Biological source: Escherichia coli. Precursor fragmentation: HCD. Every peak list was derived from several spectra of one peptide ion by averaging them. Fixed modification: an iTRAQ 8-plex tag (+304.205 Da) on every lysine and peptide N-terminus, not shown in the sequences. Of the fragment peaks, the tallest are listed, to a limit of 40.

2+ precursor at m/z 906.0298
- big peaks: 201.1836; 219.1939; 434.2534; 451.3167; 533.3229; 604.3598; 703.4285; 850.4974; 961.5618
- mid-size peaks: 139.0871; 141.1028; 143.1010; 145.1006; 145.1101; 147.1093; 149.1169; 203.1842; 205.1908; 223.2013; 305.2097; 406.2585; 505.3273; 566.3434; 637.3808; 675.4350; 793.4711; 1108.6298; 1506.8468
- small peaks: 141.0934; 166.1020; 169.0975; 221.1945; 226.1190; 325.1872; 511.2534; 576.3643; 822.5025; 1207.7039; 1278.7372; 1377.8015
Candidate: EVAVFPAGVADK (0.99)
Elemental formula: C69[13C]14H135N19[15N]2O23
Share of listed intensity explained: 72%
Taxon: Escherichia coli
Annotation: {"141.10": "internal-PA-CO", "169.10": "internal-PA", "226.12": "internal-PAG", "305.21": "tag ion", "325.19": "internal-PAGV", "406.26": "a1", "434.25": "b1", "451.32": "y1", "505.33": "a2", "511.25": "internal-PAGVAD", "533.32": "b2", "566.34": "y2", "576.36": "a3", "604.36": "b3", "637.38": "y3", "675.44": "a4", "703.43": "b4", "793.47": "y5", "822.50": "a5", "850.50": "b5", "961.56": "y7", "1108.63": "y8", "1207.70": "y9", "1278.74": "y10", "1377.80": "y11"}